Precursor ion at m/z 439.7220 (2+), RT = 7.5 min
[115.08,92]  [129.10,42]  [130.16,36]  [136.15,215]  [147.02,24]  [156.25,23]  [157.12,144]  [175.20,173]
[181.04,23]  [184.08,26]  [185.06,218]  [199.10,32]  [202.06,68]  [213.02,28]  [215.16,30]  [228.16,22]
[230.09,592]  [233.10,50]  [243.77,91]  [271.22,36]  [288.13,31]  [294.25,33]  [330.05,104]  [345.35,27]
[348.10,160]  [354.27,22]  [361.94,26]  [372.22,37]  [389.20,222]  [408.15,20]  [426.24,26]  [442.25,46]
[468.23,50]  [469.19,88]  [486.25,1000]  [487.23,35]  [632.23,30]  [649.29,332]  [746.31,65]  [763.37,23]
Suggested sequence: DNYPTIR, secure, 99%
PTMs: none | Molecular formula: C38H59N11O13 | Monoisotopic mass: 877.4294 Da | Precursor mass error: +0.1 ppm | Share of listed intensity explained: 75% | Bond coverage: 6 of 6 | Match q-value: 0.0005 | Order not fixed by the main ion series: none
Peak labels:
Y immonium: 136.15
y1-H2O+: 157.12
y1+: 175.20
a2+: 202.06
b2-NH3+: 213.02
b2+: 230.09
y4++: 243.77
y2-NH3+: 271.22
y2+: 288.13
y3-NH3+: 372.22
y3+: 389.20
y4-H2O+: 468.23
y4-NH3+: 469.19
y4+: 486.25
y4+ isotope: 487.23
y5-NH3+: 632.23
y5+: 649.29
y6-NH3+: 746.31
y6+: 763.37

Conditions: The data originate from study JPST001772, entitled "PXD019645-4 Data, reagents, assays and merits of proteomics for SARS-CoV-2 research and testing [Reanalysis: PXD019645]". Digestion protease: trypsin. The spectra were recorded on Orbitrap Fusion Lumos. Expect fragment mass errors of up to 0.5 m/z.